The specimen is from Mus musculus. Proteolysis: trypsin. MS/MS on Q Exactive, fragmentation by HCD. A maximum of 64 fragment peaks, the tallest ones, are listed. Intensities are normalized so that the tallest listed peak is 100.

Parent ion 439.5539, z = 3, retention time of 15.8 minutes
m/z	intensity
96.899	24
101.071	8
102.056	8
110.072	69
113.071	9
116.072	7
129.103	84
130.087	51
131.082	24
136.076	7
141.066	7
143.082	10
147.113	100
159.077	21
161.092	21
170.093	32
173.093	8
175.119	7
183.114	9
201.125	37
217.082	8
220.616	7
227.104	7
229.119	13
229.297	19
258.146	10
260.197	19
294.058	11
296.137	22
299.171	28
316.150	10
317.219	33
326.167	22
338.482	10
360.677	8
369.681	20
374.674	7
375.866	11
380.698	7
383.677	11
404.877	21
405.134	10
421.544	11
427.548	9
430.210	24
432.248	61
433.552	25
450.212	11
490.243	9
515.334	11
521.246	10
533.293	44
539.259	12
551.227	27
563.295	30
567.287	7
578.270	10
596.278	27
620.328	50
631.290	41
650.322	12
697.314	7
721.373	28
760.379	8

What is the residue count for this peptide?
The peptide is 14 residues long.

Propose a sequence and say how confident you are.
TGHTAAGTSTN[Deamidated]GIK
Probability: 99%
Alternative assignments: n/a

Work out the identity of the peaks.
| m/z | ion |
|---|---|
| 110.07 | H immonium |
| 129.10 | y1-H2O |
| 130.09 | y1-NH3 |
| 131.08 | a2 |
| 141.07 | b2-H2O |
| 143.08 | internal AA |
| 147.11 | y1 |
| 159.08 | b2 |
| 173.09 | internal TA |
| 217.08 | internal TN[Deamidated] |
| 258.15 | y5-H2O++ |
| 260.20 | y2 |
| 296.14 | b3 |
| 317.22 | y3 |
| 380.70 | y8-H2O++ |
| 383.68 | b9-H2O++ |
| 432.25 | y4 |
| 433.55 | parent-H2O+++ |
| 450.21 | b5-H2O |
| 521.25 | b6-H2O |
| 533.29 | y5 |
| 539.26 | b6 |
| 578.27 | b7-H2O |
| 596.28 | b7 |
| 620.33 | y6 |
| 721.37 | y7 |
| 760.38 | y8-H2O |

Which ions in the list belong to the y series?
y1, y2, y3, y4, y5, y6 and y7.

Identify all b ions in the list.
b2, b3, b6 and b7.

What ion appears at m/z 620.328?
m/z 620.328: y6, the last 6 residues (STNGIK), charge 1+.

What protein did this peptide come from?
N(4)-(beta-N-acetylglucosaminyl)-L-asparaginase (Aga, Q64191), residues 215 to 228.